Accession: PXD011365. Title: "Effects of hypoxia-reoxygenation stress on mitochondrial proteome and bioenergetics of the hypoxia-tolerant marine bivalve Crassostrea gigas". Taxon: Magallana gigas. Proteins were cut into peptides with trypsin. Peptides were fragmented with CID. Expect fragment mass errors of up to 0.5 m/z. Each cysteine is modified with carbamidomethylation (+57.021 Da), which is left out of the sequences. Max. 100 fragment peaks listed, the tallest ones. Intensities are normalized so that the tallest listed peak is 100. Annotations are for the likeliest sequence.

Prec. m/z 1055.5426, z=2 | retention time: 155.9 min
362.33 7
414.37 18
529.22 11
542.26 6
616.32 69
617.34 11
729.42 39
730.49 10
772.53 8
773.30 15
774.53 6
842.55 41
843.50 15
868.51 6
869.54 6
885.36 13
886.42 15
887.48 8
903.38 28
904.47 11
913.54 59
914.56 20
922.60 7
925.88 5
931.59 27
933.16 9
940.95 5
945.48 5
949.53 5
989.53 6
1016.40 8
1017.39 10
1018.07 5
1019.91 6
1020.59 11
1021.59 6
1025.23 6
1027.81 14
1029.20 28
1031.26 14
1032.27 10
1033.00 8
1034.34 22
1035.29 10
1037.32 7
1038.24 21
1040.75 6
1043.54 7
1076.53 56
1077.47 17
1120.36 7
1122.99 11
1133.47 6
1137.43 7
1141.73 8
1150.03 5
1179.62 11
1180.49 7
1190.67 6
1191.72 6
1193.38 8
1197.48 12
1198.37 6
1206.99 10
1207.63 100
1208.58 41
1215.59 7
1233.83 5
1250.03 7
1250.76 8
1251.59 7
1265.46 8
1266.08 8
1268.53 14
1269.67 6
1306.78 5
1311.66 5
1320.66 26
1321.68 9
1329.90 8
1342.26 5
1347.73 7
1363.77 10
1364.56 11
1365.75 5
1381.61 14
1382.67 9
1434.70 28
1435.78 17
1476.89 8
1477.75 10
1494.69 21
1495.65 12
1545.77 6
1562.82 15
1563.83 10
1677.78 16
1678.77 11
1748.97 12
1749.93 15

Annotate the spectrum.
414.37 y4 | 529.22 y5 | 616.32 y6 | 729.42 y7 | 842.55 y8 | 913.54 y9 | 1076.53 y10 | 1207.63 y11 | 1320.66 y12 | 1434.70 y13 | 1562.82 y14 | 1677.78 y15 | 1748.97 y16 | 931.59 y17(2+) | 903.38 b8 | 1034.34 b9 | 1197.48 b10 | 1268.53 b11 | 1381.61 b12 | 1494.69 b13 | 1190.67 y11-17 | 1545.77 y14-17 | 773.30 b7-17 | 885.36 b8-18 | 886.42 b8-17 | 1016.40 b9-18 | 1017.39 b9-17 | 1179.62 b10-18 | 1364.56 b12-17 | 1477.75 b13-17 | 617.34 y6+i | 730.49 y7+i | 843.50 y8+i | 887.48 b8-17+i | 904.47 b8+i | 914.56 y9+i | 1035.29 b9+i | 1077.47 y10+i | 1198.37 b10+i | 1208.58 y11+i | 1269.67 b11+i | 1321.68 y12+i | 1365.75 b12-17+i | 1382.67 b12+i | 1435.78 y13+i | 1495.65 b13+i | 1563.83 y14+i | 1749.93 y16+i

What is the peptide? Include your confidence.
TFLADQNIMYALISDGPLK
Match probability: 99%
Close rivals: n/a

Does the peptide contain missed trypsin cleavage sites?
No site was missed.